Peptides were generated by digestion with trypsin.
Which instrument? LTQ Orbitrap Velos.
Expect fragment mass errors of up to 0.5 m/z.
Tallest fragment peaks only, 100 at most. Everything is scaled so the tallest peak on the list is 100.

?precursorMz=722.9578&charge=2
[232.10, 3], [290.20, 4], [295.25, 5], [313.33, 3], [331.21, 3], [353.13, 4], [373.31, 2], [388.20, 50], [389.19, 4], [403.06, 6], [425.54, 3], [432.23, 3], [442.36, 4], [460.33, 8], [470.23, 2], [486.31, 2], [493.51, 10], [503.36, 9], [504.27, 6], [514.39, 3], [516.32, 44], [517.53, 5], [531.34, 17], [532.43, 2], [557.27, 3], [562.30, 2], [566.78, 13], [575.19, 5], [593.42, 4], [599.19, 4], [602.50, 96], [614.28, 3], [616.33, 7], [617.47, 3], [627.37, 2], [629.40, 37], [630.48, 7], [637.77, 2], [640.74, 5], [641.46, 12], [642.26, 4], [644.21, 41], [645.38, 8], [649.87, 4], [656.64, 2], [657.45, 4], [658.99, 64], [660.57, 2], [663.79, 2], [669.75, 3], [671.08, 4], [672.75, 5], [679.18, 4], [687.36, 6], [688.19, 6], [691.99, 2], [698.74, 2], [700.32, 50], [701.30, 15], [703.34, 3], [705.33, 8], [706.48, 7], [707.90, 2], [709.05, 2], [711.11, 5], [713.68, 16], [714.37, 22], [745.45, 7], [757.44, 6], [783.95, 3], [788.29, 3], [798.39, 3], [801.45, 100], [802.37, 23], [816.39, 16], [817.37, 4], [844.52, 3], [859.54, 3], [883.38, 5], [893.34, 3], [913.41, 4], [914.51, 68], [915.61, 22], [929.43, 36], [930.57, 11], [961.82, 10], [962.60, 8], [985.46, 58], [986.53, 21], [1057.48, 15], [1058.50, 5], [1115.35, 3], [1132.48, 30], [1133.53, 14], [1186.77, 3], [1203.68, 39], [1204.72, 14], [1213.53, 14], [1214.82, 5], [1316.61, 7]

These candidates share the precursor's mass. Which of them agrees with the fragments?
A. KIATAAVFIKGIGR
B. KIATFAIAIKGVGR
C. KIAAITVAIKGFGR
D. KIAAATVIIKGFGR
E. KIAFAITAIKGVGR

Candidate E: KIAFAITAIKGVGR. Compare the matched b and y ions: 12 for A, 20 for B, 10 for C, 10 for D and 26 for E.

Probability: 99%
Fragment ions:
232.10	y2
331.21	y3
388.20	y4
516.32	y5
629.40	y6
700.32	y7
801.45	y8
914.51	y9
985.46	y10
493.51	y10++
1132.48	y11
566.78	y11++
1203.68	y12
602.50	y12++
1316.61	y13
658.99	y13++
460.33	b4
531.34	b5
644.21	b6
745.45	b7
816.39	b8
929.43	b9
1057.48	b10
1213.53	b12
295.25	b3-H2O
627.37	b6-NH3
798.39	b8-H2O
432.23	a4
503.36	a5
616.33	a6
713.68	precursor-H2O++
389.19	y4 M+1
532.43	b5 M+1
630.48	y6 M+1
645.38	b6 M+1
701.30	y7 M+1
802.37	y8 M+1
817.37	b8 M+1
915.61	y9 M+1
930.57	b9 M+1
986.53	y10 M+1
1058.50	b10 M+1
1133.53	y11 M+1
1204.72	y12 M+1